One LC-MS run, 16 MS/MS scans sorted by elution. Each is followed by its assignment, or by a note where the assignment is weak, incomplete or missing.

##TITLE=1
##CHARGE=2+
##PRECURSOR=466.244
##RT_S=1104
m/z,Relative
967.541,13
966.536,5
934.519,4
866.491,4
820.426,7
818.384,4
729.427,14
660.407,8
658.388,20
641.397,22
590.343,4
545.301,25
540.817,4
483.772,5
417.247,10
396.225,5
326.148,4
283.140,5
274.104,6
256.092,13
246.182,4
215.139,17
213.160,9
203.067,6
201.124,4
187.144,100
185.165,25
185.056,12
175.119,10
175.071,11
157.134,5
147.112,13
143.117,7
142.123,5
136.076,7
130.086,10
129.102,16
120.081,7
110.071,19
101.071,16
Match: DSALQLER, probability 99%
Mods: none
Peaks accounted for:
101.07 immonium Q
175.07 a2
175.12 y1
185.06 b2-H2O
203.07 b2
256.09 b3-H2O
274.10 b3
417.25 y3
545.30 y4
658.39 y5
729.43 y6

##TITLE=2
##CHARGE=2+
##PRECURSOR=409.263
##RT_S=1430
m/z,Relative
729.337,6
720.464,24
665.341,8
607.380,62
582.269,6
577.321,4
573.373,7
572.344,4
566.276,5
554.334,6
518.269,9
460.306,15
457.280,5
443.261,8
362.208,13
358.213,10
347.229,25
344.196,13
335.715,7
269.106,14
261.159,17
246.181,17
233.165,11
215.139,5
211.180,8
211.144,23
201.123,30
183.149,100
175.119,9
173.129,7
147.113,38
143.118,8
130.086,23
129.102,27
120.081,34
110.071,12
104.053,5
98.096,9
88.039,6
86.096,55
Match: PIFITVK, probability 99%
Mods: none
Peaks accounted for:
86.10 immonium L/I
120.08 immonium F
129.10 y1-H2O
130.09 y1-NH3
147.11 y1
173.13 TV-CO internal
183.15 a2
201.12 TV internal
211.14 b2
215.14 IT internal
233.17 IF-CO internal
246.18 y2
261.16 IF internal
344.20 FIT-H2O internal
347.23 y3
358.21 b3
362.21 FIT internal
554.33 b5-H2O
572.34 b5
607.38 y5
720.46 y6

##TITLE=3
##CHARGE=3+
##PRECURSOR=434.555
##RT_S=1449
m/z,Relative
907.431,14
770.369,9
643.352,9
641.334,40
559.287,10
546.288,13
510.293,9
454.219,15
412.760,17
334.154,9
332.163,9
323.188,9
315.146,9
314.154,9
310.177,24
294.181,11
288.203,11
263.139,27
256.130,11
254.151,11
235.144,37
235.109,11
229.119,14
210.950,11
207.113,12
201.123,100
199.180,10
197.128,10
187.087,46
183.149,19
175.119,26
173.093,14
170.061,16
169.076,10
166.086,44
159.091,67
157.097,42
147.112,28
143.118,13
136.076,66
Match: SPPIHDFDVFK, probability 90%
Mods: none
Peaks accounted for:
147.11 y1
157.10 a2
197.13 y3(2+)
254.15 a3
294.18 y2
454.22 y7(2+)
559.29 y9(2+)
770.37 y6
907.43 y7

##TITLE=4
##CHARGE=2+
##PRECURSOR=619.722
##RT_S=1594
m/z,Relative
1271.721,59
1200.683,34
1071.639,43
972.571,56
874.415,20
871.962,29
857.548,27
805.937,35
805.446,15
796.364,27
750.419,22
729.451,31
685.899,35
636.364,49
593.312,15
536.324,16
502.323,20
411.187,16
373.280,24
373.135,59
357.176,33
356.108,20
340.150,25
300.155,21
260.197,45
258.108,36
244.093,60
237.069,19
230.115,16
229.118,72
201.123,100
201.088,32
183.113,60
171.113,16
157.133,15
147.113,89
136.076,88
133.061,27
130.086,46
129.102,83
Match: EAGVEMDDEED, probability 40%
Peaks accounted for:
201.09 b2
230.12 a3
258.11 b3
357.18 b4

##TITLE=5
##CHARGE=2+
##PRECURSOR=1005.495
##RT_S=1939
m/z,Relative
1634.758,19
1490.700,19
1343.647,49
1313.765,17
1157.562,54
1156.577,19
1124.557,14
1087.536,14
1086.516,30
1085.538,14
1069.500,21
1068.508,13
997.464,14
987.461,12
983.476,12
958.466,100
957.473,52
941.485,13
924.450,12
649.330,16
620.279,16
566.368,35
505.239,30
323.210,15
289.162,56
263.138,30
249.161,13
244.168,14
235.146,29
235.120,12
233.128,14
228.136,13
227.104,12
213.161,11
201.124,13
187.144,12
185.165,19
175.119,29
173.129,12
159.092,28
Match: VYIGSFWAQPLQN[+0.9840]TDNR, probability 70% / VYIGSFWAQPLQ[+0.9840]NTDNR, probability 10% / VYIGSFWAQ[+0.9840]PLQNTDNR, probability 5%
Positional isomers that this scan does not fully resolve.
Peaks accounted for (first sequence):
159.09 immonium W
175.12 y1
235.15 a2
263.14 b2
289.16 y2
505.24 y4
649.33 b6-H2O
924.45 b8
958.47 y8
1068.51 y9-H2O
1069.50 y9-NH3
1086.52 y9
1157.56 y10
1343.65 y11
1490.70 y12
1634.76 y14

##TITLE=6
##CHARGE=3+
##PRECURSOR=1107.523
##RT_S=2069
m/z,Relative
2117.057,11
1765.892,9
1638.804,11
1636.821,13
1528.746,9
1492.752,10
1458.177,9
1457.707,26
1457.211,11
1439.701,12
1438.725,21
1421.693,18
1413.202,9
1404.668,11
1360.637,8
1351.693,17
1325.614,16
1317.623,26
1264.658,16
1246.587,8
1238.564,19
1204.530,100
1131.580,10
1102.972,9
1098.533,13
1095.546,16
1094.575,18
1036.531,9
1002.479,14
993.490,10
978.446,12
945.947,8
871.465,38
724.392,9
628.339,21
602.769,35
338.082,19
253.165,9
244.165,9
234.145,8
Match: LRPDELFPYGESWGDQLLPEGDDESSAAVK, probability 90%
Mods: none
Peaks accounted for:
253.17 b2-NH3
602.77 y12(2+)
724.39 b6
871.47 b7
945.95 b16(2+)
978.45 y10
993.49 b17-H2O(2+)
1002.48 b17(2+)
1098.53 b19-H2O(2+)
1131.58 b9
1204.53 y12
1317.62 b11
1404.67 b12
1458.18 b26-H2O(2+)
2117.06 b18

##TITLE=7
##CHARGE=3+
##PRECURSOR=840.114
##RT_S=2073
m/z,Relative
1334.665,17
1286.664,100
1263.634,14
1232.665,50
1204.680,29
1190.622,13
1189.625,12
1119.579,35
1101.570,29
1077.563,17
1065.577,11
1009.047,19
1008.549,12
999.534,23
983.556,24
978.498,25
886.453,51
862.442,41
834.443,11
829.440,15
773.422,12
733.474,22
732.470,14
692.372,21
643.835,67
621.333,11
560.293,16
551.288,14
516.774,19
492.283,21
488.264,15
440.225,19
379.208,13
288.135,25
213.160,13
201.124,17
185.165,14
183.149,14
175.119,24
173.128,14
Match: RPGEPPLDLGSIPW[+3.9949]LGHALEFGR, probability 90%
Mods: oxidation to kynurenine on W14
Peaks accounted for:
173.13 SI-CO internal
175.12 y1
201.12 SI internal
288.14 PW[+3.9949] internal
379.21 y3
440.23 b4
488.26 b9(2+)
516.77 b10(2+)
551.29 b11-H2O(2+)
560.29 b11(2+)
621.33 y5
643.84 y11(2+)
692.37 y6
834.44 prec-NH3(3+)
862.44 b8
886.45 y8
999.53 y9
1101.57 b11-H2O
1119.58 b11
1232.67 b12
1286.66 y11

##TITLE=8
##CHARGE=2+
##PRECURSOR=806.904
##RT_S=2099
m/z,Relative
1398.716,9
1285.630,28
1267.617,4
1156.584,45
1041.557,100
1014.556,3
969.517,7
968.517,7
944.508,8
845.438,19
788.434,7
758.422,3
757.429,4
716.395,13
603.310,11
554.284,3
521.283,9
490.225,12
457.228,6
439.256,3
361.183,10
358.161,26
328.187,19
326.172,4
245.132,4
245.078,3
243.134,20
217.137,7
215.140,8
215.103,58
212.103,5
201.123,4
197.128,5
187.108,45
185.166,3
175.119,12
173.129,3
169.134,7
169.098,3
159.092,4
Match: DVLEDPVELIEGER, probability 99%
Mods: none
Peaks accounted for:
169.13 PV-CO internal
175.12 y1
187.11 a2
197.13 PV internal
215.10 b2
215.14 LE-CO internal
243.13 LE internal
245.08 ED internal
326.17 PVE internal
328.19 b3
358.16 LED internal
361.18 y3
439.26 PVEL internal
457.23 b4
490.23 y4
521.28 y9(2+)
603.31 y5
716.40 y6
845.44 y7
944.51 y8
1041.56 y9
1156.58 y10
1267.62 y11-H2O
1285.63 y11
1398.72 y12

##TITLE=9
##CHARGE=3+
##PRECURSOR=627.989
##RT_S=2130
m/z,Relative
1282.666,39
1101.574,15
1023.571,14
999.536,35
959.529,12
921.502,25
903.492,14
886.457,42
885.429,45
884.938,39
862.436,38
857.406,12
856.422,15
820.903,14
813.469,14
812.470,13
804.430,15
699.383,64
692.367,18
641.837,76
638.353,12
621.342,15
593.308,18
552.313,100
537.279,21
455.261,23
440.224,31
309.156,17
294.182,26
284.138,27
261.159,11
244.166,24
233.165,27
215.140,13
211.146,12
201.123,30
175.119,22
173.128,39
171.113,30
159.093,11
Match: LGAC[+71.0371]DNTLKELMEVFK, probability 70%
Peaks accounted for:
171.11 b2
294.18 y2
820.90 y13(2+)
856.42 y14(2+)
884.94 y15(2+)
1023.57 y8

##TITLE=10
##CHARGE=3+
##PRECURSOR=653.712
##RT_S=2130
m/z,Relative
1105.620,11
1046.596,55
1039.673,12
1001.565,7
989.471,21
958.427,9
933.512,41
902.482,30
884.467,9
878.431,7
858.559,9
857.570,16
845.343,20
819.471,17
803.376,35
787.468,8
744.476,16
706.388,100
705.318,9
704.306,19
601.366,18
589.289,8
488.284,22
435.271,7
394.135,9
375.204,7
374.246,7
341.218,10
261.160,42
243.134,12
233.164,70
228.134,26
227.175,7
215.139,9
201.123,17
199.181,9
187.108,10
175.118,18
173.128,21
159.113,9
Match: VVVHPLVLLSVVDH[+15.9949]FNR, probability 70%
Peaks accounted for:
175.12 y1
435.27 b4
589.29 y4
704.31 y5
744.48 b7
803.38 y6
857.57 b8
989.47 y8
1039.67 b10-H2O

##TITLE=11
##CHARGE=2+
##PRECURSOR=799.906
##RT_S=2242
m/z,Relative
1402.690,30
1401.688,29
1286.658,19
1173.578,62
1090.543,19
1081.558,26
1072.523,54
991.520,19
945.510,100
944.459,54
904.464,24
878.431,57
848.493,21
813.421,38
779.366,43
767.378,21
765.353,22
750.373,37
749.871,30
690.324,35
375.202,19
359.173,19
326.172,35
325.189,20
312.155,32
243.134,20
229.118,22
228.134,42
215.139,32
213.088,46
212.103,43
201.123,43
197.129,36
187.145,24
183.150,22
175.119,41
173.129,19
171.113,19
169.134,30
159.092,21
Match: VPDLTQMYQLFSR at M+1, probability 99%
Mods: none
Peaks accounted for:
169.13 a2
175.12 y1
197.13 b2
312.16 b3
326.17 PDL internal
749.87 y12(2+)
750.37 y12(2+) isotope
767.38 b7-H2O
813.42 y6
944.46 y7
1072.52 y8
1173.58 y9
1286.66 y10
1401.69 y11
1402.69 y11 isotope

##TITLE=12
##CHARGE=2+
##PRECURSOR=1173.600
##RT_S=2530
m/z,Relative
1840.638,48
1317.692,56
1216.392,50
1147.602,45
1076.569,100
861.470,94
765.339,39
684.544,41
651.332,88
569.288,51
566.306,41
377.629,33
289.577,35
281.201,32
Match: IVEGWDAEKGIAPWQVMLFR at M+1, probability 60%
Peaks accounted for:
566.31 y4
1076.57 y8
1147.60 y9
1317.69 y11

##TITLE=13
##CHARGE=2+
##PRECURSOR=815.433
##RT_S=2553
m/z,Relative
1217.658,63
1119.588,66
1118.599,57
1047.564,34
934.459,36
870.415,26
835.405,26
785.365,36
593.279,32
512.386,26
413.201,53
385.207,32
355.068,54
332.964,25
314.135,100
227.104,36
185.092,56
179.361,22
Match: SPEVVALVLEEMWK, probability 99%
Mods: none
Peaks accounted for:
185.09 b2
227.10 PE internal
314.14 b3
385.21 a4
413.20 b4
593.28 y4
835.41 y6
934.46 y7
1047.56 y8
1118.60 y9
1217.66 y10

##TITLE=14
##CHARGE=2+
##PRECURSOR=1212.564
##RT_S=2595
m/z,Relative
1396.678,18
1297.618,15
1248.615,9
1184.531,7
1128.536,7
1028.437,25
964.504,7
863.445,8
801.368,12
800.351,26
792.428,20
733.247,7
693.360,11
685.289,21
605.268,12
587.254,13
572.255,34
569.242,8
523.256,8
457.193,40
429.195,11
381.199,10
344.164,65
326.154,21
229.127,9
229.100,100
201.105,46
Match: GGGGGFTAPVGGPDGIVPMPMPMPMP, probability 90%
Mods: none
Peaks accounted for:
229.10 y2-H2O
326.15 y3-H2O
344.16 y3
457.19 y4-H2O
572.26 y5
587.25 b8-H2O
605.27 b8
685.29 PMPMPM internal
800.35 y7
1028.44 y9
1184.53 b15
1297.62 b16
1396.68 b17

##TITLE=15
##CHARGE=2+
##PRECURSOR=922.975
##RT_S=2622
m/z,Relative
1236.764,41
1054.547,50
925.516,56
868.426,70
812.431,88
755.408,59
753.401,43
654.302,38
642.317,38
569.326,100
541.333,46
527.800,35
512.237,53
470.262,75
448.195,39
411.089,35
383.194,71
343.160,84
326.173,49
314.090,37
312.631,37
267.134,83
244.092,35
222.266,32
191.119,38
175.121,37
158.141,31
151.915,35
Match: LIQDVWGIEGPIDAAFT, probability 90%
Mods: none
Peaks accounted for:
267.13 y2
326.17 PID internal
343.16 QDV internal
383.19 GPID internal
470.26 b4
541.33 a5
569.33 b5
755.41 b6
812.43 b7
925.52 b8
1054.55 b9

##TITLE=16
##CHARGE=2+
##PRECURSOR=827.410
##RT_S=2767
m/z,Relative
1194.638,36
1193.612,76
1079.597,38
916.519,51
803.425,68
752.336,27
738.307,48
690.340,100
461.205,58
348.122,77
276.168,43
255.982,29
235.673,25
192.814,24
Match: [+27.9949]-STMINYLLGLEDTR, probability 40%
Peaks accounted for:
276.17 y2
348.12 b3
461.21 b4
690.34 y6
738.31 b6
803.43 y7
1193.61 y10

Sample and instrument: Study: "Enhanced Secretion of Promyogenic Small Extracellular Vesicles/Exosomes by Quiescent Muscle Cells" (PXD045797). Organism of origin: Mus musculus. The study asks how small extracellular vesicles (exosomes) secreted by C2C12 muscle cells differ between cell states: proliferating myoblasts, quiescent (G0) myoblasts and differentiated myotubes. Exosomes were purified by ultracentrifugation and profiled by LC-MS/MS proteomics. Sample details: strain: C2C12A2 myoblast subclone; material: small extracellular vesicles (exosomes) from culture supernatant; extract: ultracentrifugation exosome pellet, SDS-PAGE in-gel trypsin digest. The protease here was trypsin. Spectra were acquired by HCD fragmentation; the instrument was Orbitrap Exploris 240.